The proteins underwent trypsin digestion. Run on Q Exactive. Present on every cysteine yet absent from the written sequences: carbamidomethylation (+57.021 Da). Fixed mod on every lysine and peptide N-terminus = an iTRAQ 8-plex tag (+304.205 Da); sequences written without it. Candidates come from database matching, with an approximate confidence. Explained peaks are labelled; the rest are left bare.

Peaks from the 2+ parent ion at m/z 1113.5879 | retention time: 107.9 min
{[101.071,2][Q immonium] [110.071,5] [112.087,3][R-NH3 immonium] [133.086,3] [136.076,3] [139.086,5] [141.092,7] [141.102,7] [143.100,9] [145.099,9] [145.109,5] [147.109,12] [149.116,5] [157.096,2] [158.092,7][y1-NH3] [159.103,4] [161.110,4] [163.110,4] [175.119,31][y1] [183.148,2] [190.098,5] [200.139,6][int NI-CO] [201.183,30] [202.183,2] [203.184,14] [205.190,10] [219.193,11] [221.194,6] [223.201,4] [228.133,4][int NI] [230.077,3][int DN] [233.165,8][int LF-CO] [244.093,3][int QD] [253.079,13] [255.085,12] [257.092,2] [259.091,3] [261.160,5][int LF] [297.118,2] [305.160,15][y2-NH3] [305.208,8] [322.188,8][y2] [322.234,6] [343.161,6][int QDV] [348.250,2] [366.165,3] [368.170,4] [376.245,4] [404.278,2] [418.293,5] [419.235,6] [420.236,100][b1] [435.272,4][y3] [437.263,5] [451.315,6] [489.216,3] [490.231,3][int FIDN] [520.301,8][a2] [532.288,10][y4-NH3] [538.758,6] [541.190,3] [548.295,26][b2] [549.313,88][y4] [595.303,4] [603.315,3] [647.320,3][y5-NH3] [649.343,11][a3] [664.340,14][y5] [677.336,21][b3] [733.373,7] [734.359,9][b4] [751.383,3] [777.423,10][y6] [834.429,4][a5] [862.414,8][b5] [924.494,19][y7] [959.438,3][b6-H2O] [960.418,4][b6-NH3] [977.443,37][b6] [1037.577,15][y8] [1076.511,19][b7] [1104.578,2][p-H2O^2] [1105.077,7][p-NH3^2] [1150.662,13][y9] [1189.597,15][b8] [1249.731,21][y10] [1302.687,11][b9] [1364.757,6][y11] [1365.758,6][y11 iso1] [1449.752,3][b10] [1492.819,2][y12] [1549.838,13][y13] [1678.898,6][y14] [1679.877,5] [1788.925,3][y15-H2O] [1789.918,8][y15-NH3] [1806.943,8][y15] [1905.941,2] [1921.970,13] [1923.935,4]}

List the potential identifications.
#1 DQEGQDVLLFIDNIFR (high)